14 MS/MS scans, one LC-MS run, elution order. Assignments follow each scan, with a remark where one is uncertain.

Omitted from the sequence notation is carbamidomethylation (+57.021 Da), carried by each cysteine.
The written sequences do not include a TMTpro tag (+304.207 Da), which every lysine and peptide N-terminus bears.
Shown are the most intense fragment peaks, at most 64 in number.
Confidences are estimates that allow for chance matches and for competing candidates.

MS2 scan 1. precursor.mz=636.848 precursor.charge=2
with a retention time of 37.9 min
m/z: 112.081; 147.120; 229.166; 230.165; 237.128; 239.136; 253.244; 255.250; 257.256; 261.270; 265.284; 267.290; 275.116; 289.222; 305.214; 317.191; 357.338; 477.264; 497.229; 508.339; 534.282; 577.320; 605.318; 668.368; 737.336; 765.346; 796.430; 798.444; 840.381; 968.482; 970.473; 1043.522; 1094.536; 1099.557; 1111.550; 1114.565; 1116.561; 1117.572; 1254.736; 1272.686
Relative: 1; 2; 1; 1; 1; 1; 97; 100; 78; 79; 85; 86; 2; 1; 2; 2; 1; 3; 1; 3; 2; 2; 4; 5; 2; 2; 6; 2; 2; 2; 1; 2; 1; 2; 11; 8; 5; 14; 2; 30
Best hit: GDGACGK - 0.60
Measured neutral mass: 1271.681 Da
Peaks accounted for: 305.214 cleaved tag; 477.264 b2; 508.339 y2; 534.282 b3; 577.320 a4; 605.318 b4; 668.368 y3; 765.346 b5; 796.430 y5; 1272.686 prec

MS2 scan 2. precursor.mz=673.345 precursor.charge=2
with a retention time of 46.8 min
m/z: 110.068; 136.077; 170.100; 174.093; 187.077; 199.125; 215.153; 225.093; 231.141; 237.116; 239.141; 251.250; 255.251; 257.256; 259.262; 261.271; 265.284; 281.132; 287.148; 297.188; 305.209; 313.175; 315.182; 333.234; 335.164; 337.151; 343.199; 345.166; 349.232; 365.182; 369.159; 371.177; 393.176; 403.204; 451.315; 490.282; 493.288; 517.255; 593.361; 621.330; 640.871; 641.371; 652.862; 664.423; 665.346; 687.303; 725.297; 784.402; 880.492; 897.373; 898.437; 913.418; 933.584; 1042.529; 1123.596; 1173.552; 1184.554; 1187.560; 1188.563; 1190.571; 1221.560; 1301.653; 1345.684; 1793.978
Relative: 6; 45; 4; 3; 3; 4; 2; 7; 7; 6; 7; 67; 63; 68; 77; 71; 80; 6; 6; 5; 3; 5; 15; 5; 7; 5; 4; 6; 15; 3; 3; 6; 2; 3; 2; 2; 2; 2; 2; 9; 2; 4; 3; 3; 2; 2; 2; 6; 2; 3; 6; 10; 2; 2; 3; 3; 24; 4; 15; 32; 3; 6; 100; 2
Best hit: QGMYNATTR - 0.40
Measured neutral mass: 1344.675 Da
Peaks accounted for: 136.077 imm. Y; 621.330 b3; 784.402 b4; 898.437 b5; 913.418 y8; 1345.684 prec

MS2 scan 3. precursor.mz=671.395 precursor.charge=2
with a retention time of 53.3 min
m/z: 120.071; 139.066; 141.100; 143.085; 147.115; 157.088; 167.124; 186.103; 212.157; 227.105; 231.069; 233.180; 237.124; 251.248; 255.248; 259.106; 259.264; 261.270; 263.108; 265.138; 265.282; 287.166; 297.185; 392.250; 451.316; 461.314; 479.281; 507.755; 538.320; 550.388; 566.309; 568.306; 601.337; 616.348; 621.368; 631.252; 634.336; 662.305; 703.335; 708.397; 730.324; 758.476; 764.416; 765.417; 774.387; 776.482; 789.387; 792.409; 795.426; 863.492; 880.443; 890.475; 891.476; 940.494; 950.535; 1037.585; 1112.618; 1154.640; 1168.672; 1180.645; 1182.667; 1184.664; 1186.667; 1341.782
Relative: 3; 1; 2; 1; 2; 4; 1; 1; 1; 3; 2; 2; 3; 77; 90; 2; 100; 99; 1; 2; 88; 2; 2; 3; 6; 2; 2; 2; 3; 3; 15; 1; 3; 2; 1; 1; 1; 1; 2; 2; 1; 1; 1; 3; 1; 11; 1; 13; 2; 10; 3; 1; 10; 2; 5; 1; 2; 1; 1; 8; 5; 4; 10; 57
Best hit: SSSPEVK - 0.45
Measured neutral mass: 1340.775 Da
Peaks accounted for: 392.250 b1; 451.316 y1; 479.281 b2; 538.320 a3; 550.388 y2; 566.309 b3; 758.476 y4-H2O; 764.416 a5; 774.387 b5-H2O; 776.482 y4; 792.409 b5; 891.476 b6; 950.535 y6; 1341.782 prec

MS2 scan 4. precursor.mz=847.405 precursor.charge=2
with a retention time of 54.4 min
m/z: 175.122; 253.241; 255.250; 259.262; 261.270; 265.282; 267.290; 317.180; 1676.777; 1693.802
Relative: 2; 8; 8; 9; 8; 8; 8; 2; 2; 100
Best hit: EQGTGCWQGPNR - 0.60
Measured neutral mass: 1692.795 Da
Peaks accounted for: 175.122 y1; 1693.802 prec

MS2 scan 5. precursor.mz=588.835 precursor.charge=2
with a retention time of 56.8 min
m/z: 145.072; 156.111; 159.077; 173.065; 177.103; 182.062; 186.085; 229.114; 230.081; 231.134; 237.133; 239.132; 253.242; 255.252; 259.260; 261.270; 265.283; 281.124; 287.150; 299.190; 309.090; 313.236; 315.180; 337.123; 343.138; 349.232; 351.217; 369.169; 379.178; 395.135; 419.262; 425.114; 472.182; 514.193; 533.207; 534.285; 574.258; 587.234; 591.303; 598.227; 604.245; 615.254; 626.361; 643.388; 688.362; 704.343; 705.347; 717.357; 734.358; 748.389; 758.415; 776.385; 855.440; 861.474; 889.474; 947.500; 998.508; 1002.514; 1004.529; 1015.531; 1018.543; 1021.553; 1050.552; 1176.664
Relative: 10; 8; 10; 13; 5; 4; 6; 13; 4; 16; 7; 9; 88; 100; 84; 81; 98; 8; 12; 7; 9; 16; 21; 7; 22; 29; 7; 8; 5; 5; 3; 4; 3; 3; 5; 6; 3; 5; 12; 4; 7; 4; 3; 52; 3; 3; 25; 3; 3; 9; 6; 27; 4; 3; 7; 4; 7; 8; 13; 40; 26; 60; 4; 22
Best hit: NDGNAILR - 0.80
Measured neutral mass: 1175.655 Da
Peaks accounted for: 419.262 b1; 534.285 b2; 591.303 b3; 626.361 y6-NH3; 643.388 y6; 705.347 b4; 748.389 a5; 758.415 y7; 776.385 b5; 861.474 a6; 889.474 b6; 1176.664 prec

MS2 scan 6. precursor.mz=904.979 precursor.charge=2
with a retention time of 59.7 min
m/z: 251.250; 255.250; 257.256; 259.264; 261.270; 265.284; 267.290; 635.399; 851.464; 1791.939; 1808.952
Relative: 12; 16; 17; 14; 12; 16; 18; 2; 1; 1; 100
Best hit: ASSYSASSEPSK - 0.60
Measured neutral mass: 1807.943 Da
Peaks accounted for: 635.399 y3; 851.464 y5; 1808.952 prec

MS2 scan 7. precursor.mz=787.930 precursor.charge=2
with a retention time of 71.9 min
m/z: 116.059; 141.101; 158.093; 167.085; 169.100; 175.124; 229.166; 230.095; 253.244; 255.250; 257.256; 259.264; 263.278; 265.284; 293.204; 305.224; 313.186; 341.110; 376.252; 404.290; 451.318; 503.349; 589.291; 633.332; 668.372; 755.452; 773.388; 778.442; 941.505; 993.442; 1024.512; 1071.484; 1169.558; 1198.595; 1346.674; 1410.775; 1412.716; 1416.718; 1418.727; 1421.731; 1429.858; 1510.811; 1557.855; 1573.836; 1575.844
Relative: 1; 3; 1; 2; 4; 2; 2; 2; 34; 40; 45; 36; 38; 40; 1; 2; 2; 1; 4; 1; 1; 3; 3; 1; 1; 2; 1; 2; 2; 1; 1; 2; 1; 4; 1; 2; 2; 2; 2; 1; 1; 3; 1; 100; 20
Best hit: no peptide assigned
Measured neutral mass: 1573.845 Da

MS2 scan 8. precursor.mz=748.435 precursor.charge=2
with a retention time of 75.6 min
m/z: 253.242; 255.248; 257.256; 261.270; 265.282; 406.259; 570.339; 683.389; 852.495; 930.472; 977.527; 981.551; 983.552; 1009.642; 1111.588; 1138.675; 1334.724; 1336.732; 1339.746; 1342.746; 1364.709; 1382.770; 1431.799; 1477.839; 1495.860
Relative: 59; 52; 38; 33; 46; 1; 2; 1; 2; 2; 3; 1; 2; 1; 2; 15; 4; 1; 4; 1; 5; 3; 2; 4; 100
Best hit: TNGKEPEL - 0.60
Measured neutral mass: 1494.855 Da
Peaks accounted for: 406.259 b1; 1009.642 b4; 1138.675 b5; 1495.860 prec

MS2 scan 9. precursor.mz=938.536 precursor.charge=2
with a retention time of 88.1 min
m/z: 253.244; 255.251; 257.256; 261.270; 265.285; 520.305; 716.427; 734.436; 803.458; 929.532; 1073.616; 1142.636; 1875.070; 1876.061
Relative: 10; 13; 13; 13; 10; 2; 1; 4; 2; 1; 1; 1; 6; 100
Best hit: GGTPVSPIEPEGK - 0.90
Chemical formula: C71[13C]14H140N16[15N]4O26 | Intensity explained: 63% | Measured neutral mass: 1875.057 Da | Specificity: one end was not made by the enzyme | Order not shown by the fragments: G1-T3, P4-V5, P7-E9, P10-K13
Peaks accounted for: 520.305 b3; 716.427 b5; 734.436 y4; 803.458 b6; 929.532 prec-H2O++; 1073.616 y7; 1142.636 b9; 1876.061 prec

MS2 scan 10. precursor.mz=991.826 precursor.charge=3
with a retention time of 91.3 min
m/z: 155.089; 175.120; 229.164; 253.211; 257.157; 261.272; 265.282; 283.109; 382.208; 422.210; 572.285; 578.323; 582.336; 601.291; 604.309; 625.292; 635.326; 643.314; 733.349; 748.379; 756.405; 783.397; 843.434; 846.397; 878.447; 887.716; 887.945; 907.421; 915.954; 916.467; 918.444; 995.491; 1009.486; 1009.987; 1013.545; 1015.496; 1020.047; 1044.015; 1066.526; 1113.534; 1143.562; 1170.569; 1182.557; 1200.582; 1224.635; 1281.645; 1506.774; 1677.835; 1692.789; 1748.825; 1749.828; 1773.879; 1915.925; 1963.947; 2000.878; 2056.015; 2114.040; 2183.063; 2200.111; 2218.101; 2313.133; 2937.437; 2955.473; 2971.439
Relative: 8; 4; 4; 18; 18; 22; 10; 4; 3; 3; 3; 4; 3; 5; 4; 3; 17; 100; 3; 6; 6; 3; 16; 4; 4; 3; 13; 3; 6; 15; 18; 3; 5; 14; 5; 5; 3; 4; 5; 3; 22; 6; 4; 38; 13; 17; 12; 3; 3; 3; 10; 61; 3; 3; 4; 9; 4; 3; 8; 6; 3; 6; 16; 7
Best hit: GDTGP[Oxidation]P[Oxidation]GPQGPP[Oxidation]GPQGPNGLSIPGEQGR - 0.70
Measured neutral mass: 2972.456 Da
Peaks accounted for: 175.120 y1; 382.208 int. PNGL; 604.309 y12-NH3++; 635.326 b4; 643.314 y6; 748.379 b5; 756.405 y7; 843.434 y8; 878.447 y18-H2O++; 915.954 y19++; 918.444 b7; 1013.545 y10; 1015.496 b8; 1113.534 y23++; 1143.562 b9; 1182.557 b10-H2O; 1200.582 b10; 1224.635 y12; 1281.645 y13; 1506.774 y15; 1692.789 b15; 1749.828 b16; 1773.879 y18; 2056.015 y21; 2114.040 b20-NH3; 2218.101 b21; 2313.133 b22-H2O

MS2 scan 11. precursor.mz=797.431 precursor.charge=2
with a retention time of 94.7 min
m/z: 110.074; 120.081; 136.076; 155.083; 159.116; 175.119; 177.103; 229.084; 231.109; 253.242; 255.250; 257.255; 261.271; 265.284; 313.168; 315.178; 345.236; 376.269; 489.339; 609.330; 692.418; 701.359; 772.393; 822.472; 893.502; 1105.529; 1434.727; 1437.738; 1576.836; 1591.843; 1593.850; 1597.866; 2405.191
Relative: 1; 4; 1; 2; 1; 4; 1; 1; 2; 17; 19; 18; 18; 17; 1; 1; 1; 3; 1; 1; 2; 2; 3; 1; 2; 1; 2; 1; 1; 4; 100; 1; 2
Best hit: ALGFEAPGSGVER - 0.85
Chemical formula: C64[13C]7H113N17[15N]2O22 | Intensity explained: 50% | Measured neutral mass: 1592.847 Da | Specificity: one end was not made by the enzyme | Order not shown by the fragments: A1-L2, G3-E5, P7-E12
Peaks accounted for: 120.081 imm. F; 175.119 y1; 489.339 b2; 701.359 y7; 772.393 y8; 822.472 b5; 893.502 b6; 1105.529 y11; 1593.850 prec

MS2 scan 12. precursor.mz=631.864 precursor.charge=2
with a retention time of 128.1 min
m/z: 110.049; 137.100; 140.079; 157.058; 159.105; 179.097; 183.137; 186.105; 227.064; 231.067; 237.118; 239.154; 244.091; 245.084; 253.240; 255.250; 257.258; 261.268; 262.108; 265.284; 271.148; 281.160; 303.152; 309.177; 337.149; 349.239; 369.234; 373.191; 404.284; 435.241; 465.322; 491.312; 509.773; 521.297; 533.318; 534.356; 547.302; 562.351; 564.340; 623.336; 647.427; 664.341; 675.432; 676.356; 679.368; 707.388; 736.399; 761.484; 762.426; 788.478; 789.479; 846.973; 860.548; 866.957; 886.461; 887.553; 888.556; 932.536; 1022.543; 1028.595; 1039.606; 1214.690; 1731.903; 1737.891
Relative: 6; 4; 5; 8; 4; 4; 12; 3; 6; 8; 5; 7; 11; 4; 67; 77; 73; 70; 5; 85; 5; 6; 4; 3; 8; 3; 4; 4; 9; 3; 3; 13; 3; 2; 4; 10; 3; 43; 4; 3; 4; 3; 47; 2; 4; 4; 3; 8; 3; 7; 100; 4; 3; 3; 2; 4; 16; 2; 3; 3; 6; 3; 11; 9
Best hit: VSALNVLQD - 0.99
Chemical formula: C49[13C]7H96N12[15N]2O18 | Intensity explained: 31% | Measured neutral mass: 1261.713 Da | Specificity: one end was not made by the enzyme | Order not shown by the fragments: Q8-D9
Peaks accounted for: 244.091 y2-H2O; 262.108 y2; 404.284 b1; 491.312 b2; 534.356 a3; 562.351 b3; 675.432 b4; 761.484 a5; 789.479 b5; 860.548 a6; 888.556 b6

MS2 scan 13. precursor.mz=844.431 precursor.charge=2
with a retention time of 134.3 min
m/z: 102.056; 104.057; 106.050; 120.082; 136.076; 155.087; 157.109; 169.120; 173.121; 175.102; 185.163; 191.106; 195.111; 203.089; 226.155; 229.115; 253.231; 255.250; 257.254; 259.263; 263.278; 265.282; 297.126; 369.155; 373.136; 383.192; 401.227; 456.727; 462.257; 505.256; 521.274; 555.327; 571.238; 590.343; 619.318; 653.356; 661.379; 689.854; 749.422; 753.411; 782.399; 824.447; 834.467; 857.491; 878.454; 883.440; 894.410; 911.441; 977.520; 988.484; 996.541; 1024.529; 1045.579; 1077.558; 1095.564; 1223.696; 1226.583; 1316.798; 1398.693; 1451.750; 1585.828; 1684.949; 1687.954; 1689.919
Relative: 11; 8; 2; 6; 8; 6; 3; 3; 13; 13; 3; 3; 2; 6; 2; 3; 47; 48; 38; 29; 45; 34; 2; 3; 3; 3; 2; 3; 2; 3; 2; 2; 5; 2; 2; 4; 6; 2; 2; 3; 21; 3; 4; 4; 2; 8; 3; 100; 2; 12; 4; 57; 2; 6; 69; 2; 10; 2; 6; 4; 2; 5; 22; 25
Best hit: FSNEEIAMATVTA - 0.99
Chemical formula: C67[13C]7H119N15[15N]2O25S | Intensity explained: 38% | Measured neutral mass: 1686.847 Da | Specificity: one end was not made by the enzyme | Order not shown by the fragments: F1-N3, A9-T10, T12-A13
Peaks accounted for: 102.056 imm. E; 120.082 imm. F; 191.106 y2; 373.136 int. NEE; 462.257 y5; 653.356 b3; 782.399 b4; 894.410 b5-NH3; 911.441 b5; 1024.529 b6; 1077.558 b7-H2O; 1095.564 b7; 1398.693 b10

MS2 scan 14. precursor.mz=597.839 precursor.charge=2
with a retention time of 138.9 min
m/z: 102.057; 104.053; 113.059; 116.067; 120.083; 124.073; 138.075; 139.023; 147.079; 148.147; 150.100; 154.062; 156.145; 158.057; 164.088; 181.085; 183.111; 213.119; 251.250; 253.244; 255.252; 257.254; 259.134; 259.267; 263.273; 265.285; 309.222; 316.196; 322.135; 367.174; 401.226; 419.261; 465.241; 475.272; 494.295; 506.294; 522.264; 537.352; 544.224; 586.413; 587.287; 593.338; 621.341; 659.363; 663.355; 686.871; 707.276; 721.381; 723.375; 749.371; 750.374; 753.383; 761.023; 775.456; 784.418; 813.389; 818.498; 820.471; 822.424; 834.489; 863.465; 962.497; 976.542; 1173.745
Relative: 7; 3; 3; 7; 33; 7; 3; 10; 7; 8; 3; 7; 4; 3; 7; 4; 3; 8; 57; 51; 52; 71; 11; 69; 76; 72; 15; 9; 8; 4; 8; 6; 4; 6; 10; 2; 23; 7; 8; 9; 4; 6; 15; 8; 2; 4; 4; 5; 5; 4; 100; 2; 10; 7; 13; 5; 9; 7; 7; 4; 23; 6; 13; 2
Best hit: CGVEIISL - 0.95
Chemical formula: C46[13C]7H92N10[15N]2O16S | Intensity explained: 19% | Measured neutral mass: 1193.663 Da | Specificity: one end was not made by the enzyme | Order not shown by the fragments: S7-L8
Peaks accounted for: 465.241 b1; 522.264 b2; 593.338 a3; 621.341 b3; 750.374 b4; 863.465 b5; 976.542 b6

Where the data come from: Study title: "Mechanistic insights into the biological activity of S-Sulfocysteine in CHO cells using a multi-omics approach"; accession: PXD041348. The sample is from Cricetulus griseus. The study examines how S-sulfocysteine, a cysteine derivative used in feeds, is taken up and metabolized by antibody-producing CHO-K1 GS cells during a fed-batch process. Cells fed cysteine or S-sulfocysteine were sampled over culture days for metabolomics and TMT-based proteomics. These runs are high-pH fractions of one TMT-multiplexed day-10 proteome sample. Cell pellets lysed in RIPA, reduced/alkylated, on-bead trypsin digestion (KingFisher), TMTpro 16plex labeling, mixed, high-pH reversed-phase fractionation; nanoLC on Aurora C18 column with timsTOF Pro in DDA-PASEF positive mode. The sample: run type: fraction series; strain: CHO-K1 GS; material: cells; extract: tryptic peptides, high pH reversed-phase fraction; fraction: fraction 2. Digestion: trypsin. Run on timsTOF Pro.